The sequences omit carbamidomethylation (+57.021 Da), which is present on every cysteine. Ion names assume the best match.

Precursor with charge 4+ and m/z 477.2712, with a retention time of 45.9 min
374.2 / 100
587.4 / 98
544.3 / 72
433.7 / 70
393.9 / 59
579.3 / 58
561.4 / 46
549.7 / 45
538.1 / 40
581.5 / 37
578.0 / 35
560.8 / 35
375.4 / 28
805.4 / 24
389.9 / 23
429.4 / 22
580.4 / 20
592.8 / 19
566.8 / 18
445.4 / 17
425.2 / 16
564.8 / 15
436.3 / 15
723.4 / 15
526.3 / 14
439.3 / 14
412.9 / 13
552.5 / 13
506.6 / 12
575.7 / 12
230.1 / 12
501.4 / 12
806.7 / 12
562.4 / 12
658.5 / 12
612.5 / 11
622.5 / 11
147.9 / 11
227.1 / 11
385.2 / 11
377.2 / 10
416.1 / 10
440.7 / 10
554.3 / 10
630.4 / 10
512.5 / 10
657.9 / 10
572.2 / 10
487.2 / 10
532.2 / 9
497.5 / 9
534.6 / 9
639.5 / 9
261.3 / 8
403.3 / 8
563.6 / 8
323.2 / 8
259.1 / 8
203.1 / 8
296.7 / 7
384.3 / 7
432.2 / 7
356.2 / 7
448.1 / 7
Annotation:
147.9  y1 +E
261.3  y2 +L
658.5  y5 +RLQ
393.9  y6(2+) +K
564.8  y9(2+) +VQD
622.5  y10(2+) +D
657.9  y11(2+) +A
296.7  b5(2+)
389.9  b7(2+) +AD
560.8  b10(2+) +VQD
374.2  b10(3+)
549.7  b14(3+)
587.4  b15(3+) +L
Matches:
  AHRVKADVQDKRLQLE, firm
Modifications: none | Error: +0.7 ppm | Share of listed intensity explained: 33% | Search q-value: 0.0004 | Protein: Meiotically up-regulated gene 64 protein (mug64, Q10253) | Observed mass: 1905.056 Da | Residues whose order the peaks leave open: A1-K5, V8-D10, R12-Q14

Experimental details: Organism of origin: Schizosaccharomyces pombe OY26. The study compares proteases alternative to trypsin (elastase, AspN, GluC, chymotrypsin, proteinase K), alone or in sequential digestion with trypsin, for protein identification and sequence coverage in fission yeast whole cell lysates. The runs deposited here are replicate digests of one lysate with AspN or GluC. Conditions of this sample: strain: oy26; material: whole cell lysate; extract: in-gel digest with GluC. Protease: Glu-C. The measurements used LTQ Orbitrap Elite as the mass spectrometer and CID for fragmentation. Fragment m/z values are accurate only to about 0.5.